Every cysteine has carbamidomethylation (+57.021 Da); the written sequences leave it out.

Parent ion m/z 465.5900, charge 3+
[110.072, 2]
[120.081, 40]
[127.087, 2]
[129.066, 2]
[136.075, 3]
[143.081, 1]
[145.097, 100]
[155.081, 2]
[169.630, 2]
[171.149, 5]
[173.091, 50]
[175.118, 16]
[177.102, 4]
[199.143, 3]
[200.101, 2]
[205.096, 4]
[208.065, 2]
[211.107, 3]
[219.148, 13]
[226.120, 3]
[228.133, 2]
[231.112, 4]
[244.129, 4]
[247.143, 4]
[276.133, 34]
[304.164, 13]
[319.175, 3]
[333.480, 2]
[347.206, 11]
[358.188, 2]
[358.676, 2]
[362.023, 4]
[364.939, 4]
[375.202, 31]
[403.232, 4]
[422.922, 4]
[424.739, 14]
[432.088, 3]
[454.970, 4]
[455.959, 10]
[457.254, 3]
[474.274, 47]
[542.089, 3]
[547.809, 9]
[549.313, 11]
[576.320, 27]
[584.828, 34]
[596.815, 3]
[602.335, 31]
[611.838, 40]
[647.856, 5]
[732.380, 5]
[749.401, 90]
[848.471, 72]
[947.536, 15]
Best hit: TAAGFVVFQGNKR (prob. 0.99)
Matched intensity: 85%
Cleavages seen: 9 of 12
Observed mass: 1393.748 Da
Residues the ladder does not order: T1-A2, G10-K12
Fragment annotation:
120.081,immonium F
129.066,int(AG)
143.081,int(AA)
145.097,a2
155.081,b2-H2O
171.149,int(VV-CO)
173.091,b2
175.118,y1
177.102,int(GF-CO)
199.143,int(VV)
200.101,int(AAG)
205.096,int(GF)
219.148,int(FV-CO)
226.120,b3-H2O
244.129,b3
247.143,int(FV)
276.133,int(FQ)
304.164,int(GFV)
375.202,y6++
403.232,int(GFVV)
424.739,y7++
457.254,y4-NH3
474.274,y4
547.809,y9++
576.320,y10++
602.335,y5
611.838,y11++
732.380,y6-NH3
749.401,y6
848.471,y7
947.536,y8

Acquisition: The biological source of the sample is Homo sapiens. Ion dissociation was performed by HCD.